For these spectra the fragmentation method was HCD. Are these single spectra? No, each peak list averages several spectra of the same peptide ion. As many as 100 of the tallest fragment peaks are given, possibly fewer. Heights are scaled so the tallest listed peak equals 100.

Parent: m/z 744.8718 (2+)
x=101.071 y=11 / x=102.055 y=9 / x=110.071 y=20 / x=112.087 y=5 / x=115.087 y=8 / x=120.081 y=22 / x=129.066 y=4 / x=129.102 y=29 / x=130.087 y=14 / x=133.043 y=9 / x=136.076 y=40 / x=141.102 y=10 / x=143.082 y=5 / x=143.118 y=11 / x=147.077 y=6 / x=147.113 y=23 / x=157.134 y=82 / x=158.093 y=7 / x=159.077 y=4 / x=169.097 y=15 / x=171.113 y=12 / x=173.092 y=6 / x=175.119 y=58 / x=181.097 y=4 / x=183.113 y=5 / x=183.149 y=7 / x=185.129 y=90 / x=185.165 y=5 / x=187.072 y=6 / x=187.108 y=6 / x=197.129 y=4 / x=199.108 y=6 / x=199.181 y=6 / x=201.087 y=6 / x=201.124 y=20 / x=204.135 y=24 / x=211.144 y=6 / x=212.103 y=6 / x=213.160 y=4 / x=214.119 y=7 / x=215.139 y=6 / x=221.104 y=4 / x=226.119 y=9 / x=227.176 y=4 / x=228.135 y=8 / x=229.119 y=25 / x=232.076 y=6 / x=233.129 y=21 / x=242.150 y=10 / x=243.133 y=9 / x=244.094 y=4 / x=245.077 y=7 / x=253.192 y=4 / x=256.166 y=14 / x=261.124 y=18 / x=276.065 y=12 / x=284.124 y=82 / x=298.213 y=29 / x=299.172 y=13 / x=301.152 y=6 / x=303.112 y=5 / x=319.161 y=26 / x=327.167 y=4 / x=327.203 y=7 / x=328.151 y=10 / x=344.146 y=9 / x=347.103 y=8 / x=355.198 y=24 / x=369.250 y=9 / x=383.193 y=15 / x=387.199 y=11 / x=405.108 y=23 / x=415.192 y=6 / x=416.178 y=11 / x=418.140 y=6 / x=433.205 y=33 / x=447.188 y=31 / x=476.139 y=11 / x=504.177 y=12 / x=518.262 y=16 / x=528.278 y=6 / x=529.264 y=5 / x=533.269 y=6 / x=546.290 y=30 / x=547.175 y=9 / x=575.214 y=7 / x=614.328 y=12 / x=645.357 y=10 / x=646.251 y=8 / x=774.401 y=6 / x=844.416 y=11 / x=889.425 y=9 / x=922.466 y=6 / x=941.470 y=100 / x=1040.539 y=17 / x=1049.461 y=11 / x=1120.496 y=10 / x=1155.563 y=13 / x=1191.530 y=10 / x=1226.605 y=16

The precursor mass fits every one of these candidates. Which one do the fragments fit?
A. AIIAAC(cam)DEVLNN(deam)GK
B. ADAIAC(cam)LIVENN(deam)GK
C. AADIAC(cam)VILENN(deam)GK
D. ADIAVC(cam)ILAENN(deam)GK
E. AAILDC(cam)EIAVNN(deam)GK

A, sequence AIIAAC(cam)DEVLNN(deam)GK.

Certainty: 0.99
Identified fragments: 185.129 b(2), 157.134 a(2), 433.205 y(4), 546.290 y(5), 129.102 y(1)-H2O, 298.213 b(3), 319.161 y(3), 204.135 y(2), 147.113 y(1), 405.108 internal C(cam)DE, 256.166 internal IAA, 130.087 y(1)-NH3, 504.177 internal C(cam)DEV, 1049.461 y(9), 476.139 internal AC(cam)DE, 416.178 y(4)-NH3, 1191.530 y(11), 645.357 y(6), 1120.496 y(10), 369.250 b(4), 889.425 y(8), 344.146 internal DEV, 133.043 immonium C(cam), 102.055 immonium E, 347.103 internal AC(cam)D, 327.203 internal VLN, 415.192 y(4)-H2O, 301.152 y(3)-H2O, 774.401 y(7), 418.140 internal AAC(cam)D, 187.108 y(2)-NH3, 529.264 y(5)-NH3, 303.112 internal AAC(cam)